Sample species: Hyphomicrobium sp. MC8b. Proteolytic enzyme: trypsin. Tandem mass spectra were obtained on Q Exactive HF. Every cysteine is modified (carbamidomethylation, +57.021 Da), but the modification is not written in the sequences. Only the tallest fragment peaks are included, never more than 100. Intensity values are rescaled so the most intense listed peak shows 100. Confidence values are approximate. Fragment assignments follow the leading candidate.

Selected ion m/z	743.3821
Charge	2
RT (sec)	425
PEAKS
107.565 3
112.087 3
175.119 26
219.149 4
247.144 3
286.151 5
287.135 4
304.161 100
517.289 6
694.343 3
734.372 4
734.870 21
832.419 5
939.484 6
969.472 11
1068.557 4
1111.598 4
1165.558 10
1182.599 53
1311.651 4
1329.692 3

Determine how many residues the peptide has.
Number of residues: 12.

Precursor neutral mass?
The value is 1484.750 Da, the product of (m/z − 1.00728) and 2.

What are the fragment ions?
175.12: y1+, 304.16: y2+, 832.42: y7+, 969.47: y8+, 247.14: b2+, 517.29: b4+, 939.48: b8+, 1182.60: b10+, 1311.65: b11+, 286.15: y2-H2O+, 287.14: y2-NH3+, 694.34: b6-NH3+, 219.15: a2+, 734.37: parent-H2O++, 734.87: parent-NH3++, 112.09: imm. R-NH3

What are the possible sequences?
VFNRHGVEKDER
Estimated confidence: high, 99%

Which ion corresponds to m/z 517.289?
For m/z 517.289, the assignment is b4+: the first 4 residues (VFNR), charge 1+.

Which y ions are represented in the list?
y1, y2, y7 and y8.

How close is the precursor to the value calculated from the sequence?
Error in ppm: +0.8 (calculated m/z 743.3815).

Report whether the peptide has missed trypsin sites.
2 found, after R4 and K9.